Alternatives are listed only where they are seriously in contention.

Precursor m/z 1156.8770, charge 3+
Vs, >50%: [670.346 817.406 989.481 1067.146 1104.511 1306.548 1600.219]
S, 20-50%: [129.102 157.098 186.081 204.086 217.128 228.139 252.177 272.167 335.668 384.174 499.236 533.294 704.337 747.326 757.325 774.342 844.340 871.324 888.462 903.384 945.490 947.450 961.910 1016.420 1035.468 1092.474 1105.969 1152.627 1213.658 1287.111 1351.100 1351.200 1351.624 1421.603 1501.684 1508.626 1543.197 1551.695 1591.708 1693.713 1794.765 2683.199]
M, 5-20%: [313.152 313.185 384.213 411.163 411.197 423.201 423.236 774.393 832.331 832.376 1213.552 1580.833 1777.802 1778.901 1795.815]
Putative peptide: GVIPTNADQFEINFKTGQSDSDDTAFHFNPR, high, 99%
Calculated monoisotopic mass: 3467.6018 Da; Bond coverage: 18 of 30; Stretches of unproven order: G1-V2, T5-D8, E11-I12, F14-K15, G17-Q18, D20-D22, H27-N29, P30-R31
Assignments: 272.167 y2 | 670.346 y5 | 817.406 y6 | 888.462 y7 | 989.481 y8 | 1104.511 y9 | 1421.603 y12 | 1508.626 y13 | 1693.713 y15 | 1794.765 y16 | 1035.468 y18++ | 1092.474 y19++ | 1213.552 y21++ | 1287.111 y22++ | 1351.100 y23++ | 1551.695 y27++ | 1600.219 y28++ | 1067.146 y28+++ | 157.098 b2 | 2683.199 y23-H2O | 1543.197 y27-NH3++ | 1591.708 y28-NH3++ | 129.102 a2 | 313.152 int(PTN)

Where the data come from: The origin of the sample is Cyprinus carpio. The sample: material: skin mucus; treatment: non-exposed control; group: non-exposed control. Peptides were produced with trypsin as the protease. The mass spectrometer was TripleTOF 5600.